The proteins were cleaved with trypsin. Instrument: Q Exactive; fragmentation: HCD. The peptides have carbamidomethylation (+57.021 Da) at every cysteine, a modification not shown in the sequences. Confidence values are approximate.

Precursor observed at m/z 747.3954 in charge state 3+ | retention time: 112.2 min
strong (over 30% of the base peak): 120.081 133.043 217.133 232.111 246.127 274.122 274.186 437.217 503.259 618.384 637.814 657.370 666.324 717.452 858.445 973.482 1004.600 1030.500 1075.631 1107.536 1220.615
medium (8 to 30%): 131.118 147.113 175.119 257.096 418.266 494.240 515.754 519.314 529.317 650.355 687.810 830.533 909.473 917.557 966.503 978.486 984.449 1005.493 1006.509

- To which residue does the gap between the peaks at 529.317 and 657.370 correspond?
  Gap: 128.053 | Match: glutamine (Q) | Residue mass: 128.059

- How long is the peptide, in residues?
  Number of residues: 21.

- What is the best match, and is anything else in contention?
  RTGTLQSNFCASSLVVTATVK [0.99]

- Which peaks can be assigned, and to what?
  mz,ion
120.081,F immonium
133.043,C(cam) immonium
147.113,y1
418.266,y4
503.259,b9^2+
519.314,y5
529.317,b5
618.384,y6
657.370,b6
717.452,y7
830.533,y8
858.445,b8
917.557,y9
1004.600,y10
1075.631,y11

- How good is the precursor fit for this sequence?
  The calculated value is m/z 747.3950, and the resulting error is +0.6 ppm.